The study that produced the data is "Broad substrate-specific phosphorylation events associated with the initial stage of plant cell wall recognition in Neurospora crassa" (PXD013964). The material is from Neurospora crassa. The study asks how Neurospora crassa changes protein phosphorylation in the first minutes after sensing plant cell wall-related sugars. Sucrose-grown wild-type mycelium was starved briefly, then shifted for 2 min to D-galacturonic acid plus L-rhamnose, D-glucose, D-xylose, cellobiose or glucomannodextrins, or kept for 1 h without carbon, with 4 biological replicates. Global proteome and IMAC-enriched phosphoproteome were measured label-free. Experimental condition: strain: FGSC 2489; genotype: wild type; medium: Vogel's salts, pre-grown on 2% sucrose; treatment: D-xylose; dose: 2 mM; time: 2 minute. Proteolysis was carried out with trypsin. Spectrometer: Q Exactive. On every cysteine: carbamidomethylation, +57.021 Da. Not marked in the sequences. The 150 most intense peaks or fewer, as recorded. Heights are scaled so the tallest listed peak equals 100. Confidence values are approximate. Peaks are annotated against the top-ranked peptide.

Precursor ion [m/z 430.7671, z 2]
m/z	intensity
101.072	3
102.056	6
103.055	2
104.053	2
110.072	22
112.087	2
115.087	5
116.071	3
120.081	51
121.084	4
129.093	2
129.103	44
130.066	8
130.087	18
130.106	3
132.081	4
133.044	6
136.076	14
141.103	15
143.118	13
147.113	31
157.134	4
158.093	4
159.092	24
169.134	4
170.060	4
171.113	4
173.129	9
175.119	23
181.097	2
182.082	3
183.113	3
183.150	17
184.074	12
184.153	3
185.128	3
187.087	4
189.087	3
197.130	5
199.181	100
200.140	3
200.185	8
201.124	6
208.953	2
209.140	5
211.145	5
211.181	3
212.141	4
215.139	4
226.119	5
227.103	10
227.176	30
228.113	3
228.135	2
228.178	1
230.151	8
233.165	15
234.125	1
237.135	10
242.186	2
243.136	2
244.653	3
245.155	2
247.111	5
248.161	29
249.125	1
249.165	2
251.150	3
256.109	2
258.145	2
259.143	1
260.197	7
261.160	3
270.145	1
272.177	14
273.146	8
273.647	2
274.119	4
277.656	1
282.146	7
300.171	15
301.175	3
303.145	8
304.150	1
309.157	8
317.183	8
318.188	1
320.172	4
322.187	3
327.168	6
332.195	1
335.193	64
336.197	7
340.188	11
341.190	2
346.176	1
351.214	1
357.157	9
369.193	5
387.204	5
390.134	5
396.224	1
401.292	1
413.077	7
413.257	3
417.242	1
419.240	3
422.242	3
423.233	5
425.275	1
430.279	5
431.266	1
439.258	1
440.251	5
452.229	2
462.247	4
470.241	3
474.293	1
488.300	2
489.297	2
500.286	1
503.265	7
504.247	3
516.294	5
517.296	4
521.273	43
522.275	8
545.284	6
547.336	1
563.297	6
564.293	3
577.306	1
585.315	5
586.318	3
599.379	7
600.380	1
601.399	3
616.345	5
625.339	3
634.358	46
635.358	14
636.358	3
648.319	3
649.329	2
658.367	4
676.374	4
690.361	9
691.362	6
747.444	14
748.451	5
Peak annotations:
147.113,y1 +K
248.161,y2 +T
335.193,y3 +S
521.273,y4 +W
634.358,y5 +I
747.444,y6 +L
227.176,b2 +LL
129.103,y1-18
130.087,y1-17
230.151,y2-18
317.183,y3-18
503.265,y4-18
504.247,y4-17
616.345,y5-18
199.181,a2
189.087,int(ST)
256.109,int(WS-18)
272.177,int(IW-28)
274.119,int(WS)
300.171,int(IW)
369.193,int(IWS-18)
387.204,int(IWS)
413.257,int(LIW)
500.286,int(LIWS)
159.092,immonium W
130.106,y1-18 isotope
200.185,a2 isotope
228.178,b2 isotope
249.165,y2 isotope
301.175,int(IW) isotope
318.188,y3-18 isotope
336.197,y3 isotope
522.275,y4 isotope
635.358,y5 isotope
636.358,y5 2nd isotope
748.451,y6 isotope
Proposed sequence: LLIWSTK
Est. probability: 0.99
Next best: n/a
Modified residues: none
Chemical formula: C42H69N9O10
Calculated mass: 859.5167 Da
Explained intensity: 50%
Source protein: Chromosome segregation protein (mus-27, Q1K8G8)
Residues: 258-264